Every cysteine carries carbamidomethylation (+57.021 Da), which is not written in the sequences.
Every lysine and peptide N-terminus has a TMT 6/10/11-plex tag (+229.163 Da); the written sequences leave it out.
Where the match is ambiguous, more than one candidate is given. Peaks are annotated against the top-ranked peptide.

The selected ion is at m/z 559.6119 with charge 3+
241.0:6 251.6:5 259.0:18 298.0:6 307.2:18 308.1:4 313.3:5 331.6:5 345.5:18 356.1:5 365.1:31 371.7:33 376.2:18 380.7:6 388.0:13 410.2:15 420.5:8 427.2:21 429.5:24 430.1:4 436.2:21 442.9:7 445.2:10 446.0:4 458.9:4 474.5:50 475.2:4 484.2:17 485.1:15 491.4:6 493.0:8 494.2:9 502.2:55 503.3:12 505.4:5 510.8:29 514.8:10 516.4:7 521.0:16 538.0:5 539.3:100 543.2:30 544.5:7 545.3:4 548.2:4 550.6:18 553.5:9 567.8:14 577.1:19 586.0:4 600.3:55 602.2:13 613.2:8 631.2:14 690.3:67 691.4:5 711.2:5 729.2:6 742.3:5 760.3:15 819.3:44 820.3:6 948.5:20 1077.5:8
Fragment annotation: 376.2 y1, 543.2 y2, 600.3 y3, 729.2 y4, 365.1 y4++, 429.5 y5++, 494.2 y6++, 550.6 y7++, 577.1 b3, 690.3 b4, 819.3 b5, 410.2 b5++, 948.5 b6, 474.5 b6++, 1077.5 b7, 539.3 b7++, 567.8 b8++, 251.6 y3-H3PO4++, 711.2 y4-H2O, 760.3 y5-H3PO4, 380.7 y5-H3PO4++, 436.2 a2, 445.2 y2-H3PO4 or y6-H3PO4++, 502.2 y3-H3PO4 or y7-H3PO4++, 602.2 b9-H3PO4++ or y9-H3PO4++, 553.5 precursor-H2O+++, 691.4 b4 13C, 820.3 b5 13C
ID: M[Oxidation]SLIEEEGS[Phospho]K
Est. probability: 0.99
Elemental formula: C62[13C]8H120N13[15N]2O27PS; Monoisotopic mass: 1675.8146 Da; Precursor error: -0.4 ppm; Intensity explained: 65%; Cleavages seen: 7 of 9; Organism: Homo sapiens; Measured neutral mass: 1675.814 Da

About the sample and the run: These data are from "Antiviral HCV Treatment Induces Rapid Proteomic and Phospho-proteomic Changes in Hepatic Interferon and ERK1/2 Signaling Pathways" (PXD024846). The sample originates from Homo sapiens. Recorded for this sample: material: liver biopsy; clinical group: chronic hepatitis C virus infection; treatment: before and after direct-acting antiviral therapy mixed in TMT plex. The data come from Orbitrap Fusion. Fragments were measured at unit resolution, so match them within 0.5 m/z.